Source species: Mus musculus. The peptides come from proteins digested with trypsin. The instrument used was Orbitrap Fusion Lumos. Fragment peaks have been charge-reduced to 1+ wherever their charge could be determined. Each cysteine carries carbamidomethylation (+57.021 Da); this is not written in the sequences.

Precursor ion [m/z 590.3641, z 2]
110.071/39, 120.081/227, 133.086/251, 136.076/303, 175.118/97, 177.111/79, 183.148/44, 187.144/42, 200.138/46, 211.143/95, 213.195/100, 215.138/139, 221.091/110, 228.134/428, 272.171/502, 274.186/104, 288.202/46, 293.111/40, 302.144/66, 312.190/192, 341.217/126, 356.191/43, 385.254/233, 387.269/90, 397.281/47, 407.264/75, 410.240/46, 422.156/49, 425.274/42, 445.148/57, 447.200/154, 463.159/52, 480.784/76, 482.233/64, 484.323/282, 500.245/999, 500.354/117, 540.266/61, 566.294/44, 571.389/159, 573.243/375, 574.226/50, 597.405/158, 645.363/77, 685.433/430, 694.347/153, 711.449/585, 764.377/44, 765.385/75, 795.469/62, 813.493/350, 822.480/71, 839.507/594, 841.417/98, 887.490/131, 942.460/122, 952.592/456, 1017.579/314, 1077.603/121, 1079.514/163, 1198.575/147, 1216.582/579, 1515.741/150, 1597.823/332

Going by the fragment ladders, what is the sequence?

Since the precursor at m/z 590.3641 has charge 2+, its neutral mass is 1178.714 Da.

y-ion ladder, read starting at the C-terminus, from H2O plus a proton (19.018):
y1 175.118: +156.100 = R
y2 272.171: +97.053 = P
y3 385.254: +113.083 = L/I
y4 484.323: +99.069 = V
y5 597.405: +113.082 = L/I
y6 711.449: +114.044 = N
y7 839.507: +128.058 = Q
y8 952.592: +113.085 = L/I
Going from the last y ion to the whole peptide (MH+): 227.13 = possibly A + R, or L/I + N, or Q + V

b series, N-terminal residue first, counted from a proton (1.007):
b2 228.134: +227.127 = possibly A + R, or L/I + N, or Q + V
b3 341.217: +113.083 = L/I
b? 795.469: +454.252 = an unresolved gap
Gap between the last b ion and the whole peptide (MH+, less water): 366.24 = an unresolved gap

Together the steps give <227.127>LQNLVLPR, with each open stretch written as its mass. Read L as L or I.

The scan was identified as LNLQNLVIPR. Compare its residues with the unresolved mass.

LN weighs 227.127, for the gap of 227.127.
The peptide's calculated mass is 1178.714 Da.

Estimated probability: 99%
Ions assigned:
m/z 175.118: y1
m/z 200.138: a2
m/z 228.134: b2
m/z 272.171: y2
m/z 341.217: b3
m/z 356.191: int. NLQ
m/z 385.254: y3
m/z 484.323: y4
m/z 566.294: b5-NH3
m/z 597.405: y5
m/z 711.449: y6
m/z 795.469: b7
m/z 822.480: y7-NH3
m/z 839.507: y7
m/z 952.592: y8